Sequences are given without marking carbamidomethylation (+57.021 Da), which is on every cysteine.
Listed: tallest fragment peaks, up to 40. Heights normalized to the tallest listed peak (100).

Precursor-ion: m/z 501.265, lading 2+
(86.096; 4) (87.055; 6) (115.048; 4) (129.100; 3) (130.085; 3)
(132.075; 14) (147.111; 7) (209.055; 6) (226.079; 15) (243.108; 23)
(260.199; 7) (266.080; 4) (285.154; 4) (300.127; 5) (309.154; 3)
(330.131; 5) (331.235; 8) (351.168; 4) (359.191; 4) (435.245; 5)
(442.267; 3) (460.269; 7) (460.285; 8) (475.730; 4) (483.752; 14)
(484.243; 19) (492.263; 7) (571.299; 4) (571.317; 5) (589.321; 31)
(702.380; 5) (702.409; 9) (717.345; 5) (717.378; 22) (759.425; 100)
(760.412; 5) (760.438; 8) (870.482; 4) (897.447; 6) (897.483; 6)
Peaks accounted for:
759.425: y7
589.321: y5
243.108: b2
226.079: b2-NH3
702.409: y6
331.235: y3
147.111: y1
492.263: parent-H2O^2+
260.199: y2
460.269: y4
87.055: a1
571.317: y5-H2O
300.127: b3
330.131: internal EEA
435.245: y8-H2O^2+
86.096: Imm-L/I
442.267: y4-H2O
130.085: y1-NH3
Potential peptides:
* NQGIEEALK (confidence 0.99)
PTMs: none; Chemical formula: C42H72N12O16; Calculated monoisotopic mass: 1000.5189 Da; From protein: Vinculin (VCL, P18206); Residues: 220-228; Species: Homo sapiens; Precursor neutral mass: 1000.515 Da

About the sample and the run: The sample material stems from Homo sapiens. Recorded for this sample: material: induced pluripotent stem cells; strain: 32R1-P32. Digestion was done with trypsin. The peptides were measured on TripleTOF 5600.